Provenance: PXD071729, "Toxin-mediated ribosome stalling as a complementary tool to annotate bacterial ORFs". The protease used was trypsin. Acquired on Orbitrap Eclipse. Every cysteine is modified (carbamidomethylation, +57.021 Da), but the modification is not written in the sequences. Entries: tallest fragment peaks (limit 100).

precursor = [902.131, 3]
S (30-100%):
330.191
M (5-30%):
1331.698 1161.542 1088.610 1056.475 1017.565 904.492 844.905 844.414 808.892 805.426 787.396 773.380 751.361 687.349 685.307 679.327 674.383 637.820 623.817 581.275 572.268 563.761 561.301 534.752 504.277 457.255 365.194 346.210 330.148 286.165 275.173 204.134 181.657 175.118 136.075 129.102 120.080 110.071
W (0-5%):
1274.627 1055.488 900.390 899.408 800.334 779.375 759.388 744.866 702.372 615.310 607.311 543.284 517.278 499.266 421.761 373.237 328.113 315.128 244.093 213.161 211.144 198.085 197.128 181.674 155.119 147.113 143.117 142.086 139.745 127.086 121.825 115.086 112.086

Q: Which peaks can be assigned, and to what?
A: 147.113 = y1 | 204.134 = y2 | 275.173 = y3 | 346.210 = y4 | 504.277 = y6 | 561.301 = y7 | 674.383 = y8 | 805.426 = y9 | 904.492 = y10 | 1017.565 = y11 | 1088.610 = y12 | 1331.698 = y15 | 365.194 = b3 | 702.372 = b6 | 759.388 = b7 | 1161.542 = b12 | 581.275 = b12++ | 1274.627 = b13 | 637.820 = b13++ | 687.349 = b14++ | 744.866 = b15++ | 773.380 = b16++ | 808.892 = b17++ | 844.414 = b18++ | 129.102 = y1-H2O | 543.284 = y7-H2O | 572.268 = b12-H2O++ | 213.161 = int. IV | 244.093 = int. DGA | 315.128 = int. DGAA | 110.071 = imm. H

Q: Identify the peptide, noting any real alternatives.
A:
* INHVHTGGNSSGIVDGAALVMIGSAAAGK	almost certain

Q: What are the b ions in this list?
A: b3, b6, b7, b12, b13, b14, b15, b16, b17 and b18.

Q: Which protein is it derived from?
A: Putative acyltransferase Rv0859 (fadA, O53871), residues 248 to 276.